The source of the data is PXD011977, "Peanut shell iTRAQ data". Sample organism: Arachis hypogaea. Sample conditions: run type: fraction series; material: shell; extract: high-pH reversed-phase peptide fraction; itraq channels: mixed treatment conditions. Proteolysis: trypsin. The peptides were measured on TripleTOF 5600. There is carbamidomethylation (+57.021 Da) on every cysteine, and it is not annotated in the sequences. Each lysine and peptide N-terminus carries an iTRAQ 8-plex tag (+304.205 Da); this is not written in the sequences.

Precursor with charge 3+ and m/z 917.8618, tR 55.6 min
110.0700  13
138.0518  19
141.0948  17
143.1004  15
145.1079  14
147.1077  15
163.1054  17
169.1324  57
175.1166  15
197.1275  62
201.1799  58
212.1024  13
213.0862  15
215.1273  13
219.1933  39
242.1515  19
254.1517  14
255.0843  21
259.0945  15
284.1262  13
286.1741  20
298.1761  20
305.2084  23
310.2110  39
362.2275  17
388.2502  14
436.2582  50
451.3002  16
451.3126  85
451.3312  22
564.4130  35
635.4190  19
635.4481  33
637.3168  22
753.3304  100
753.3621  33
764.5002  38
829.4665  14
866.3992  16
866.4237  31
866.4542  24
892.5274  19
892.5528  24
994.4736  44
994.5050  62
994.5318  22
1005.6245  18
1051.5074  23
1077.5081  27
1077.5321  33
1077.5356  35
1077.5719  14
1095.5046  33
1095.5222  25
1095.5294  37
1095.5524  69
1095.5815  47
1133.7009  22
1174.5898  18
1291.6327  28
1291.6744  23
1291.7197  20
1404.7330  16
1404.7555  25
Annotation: internal-GAI (242.15), internal-TPV (298.18), internal-PVL (310.21), b(1) (436.26), y(1) (451.31), y(2) (564.41), y(3) (635.45), b(4) (753.33), b(5) (866.42), y(5) (892.55), b(6) (994.47), y(6) (1005.62), b(7)-H2O (1077.51), b(7) (1095.53), y(8) (1133.70), b(8)-H2O (1174.59), b(9) (1291.63), b(10) (1404.73)
Candidate: MSDDLQTPVLLTGAIQEALK
Assignment confidence: confident
Close rivals: none
Modifications: only the fixed ones | Chemical formula: C107[13C]14H207N29[15N]2O38S | Precursor error: +10.4 ppm | Backbone bonds with an ion: 13 of 19 | Observed mass: 2750.564 Da | Order not fixed by the main ion series: S2-D4, P8-V9, L11-T12, G13-A14, Q16-E17